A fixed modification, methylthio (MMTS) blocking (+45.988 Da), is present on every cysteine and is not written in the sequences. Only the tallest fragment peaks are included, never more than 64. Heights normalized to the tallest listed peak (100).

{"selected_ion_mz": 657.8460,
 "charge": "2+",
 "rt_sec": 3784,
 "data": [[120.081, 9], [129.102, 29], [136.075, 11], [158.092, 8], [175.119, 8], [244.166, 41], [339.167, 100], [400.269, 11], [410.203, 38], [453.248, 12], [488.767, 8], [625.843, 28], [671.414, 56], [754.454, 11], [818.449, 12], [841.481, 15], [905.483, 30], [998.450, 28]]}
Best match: [Gln->pyro-Glu]-QLNASM[Oxidation]GTLRPK
Match probability: 0.99
Calculated monoisotopic mass: 1313.6762 Da | Error: +1.0 ppm | Source protein: Altered inheritance of mitochondria protein 20 (AIM20, P40451) | Protein positions: 101-112 | Species: Saccharomyces cerevisiae | Neutral mass: 1313.677 Da | Order not shown by the fragments: Q1-N3, G7-L9, P11-K12
Labelled peaks: y1-H2O at 129.10 | y2 at 244.17 | b3 at 339.17 | y3 at 400.27 | b4 at 410.20 | y8++ at 453.25 | y9++ at 488.77 | precursor-CH4SO++ at 625.84 | y6 at 671.41 | y7-CH4SO at 754.45 | y7 at 818.45 | y8 at 905.48

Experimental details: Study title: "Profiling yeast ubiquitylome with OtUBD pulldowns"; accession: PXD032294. The sample was sourced from Saccharomyces cerevisiae. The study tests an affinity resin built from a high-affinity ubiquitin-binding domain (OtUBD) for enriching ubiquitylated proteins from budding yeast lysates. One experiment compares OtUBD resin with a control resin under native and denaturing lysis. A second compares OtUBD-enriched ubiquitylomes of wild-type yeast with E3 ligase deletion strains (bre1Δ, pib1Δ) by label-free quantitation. Sample details: material: whole cell lysate, affinity pulldown eluate; medium: YPD; time: mid-exponential phase. The digest was prepared with trypsin. These spectra were measured on Q Exactive.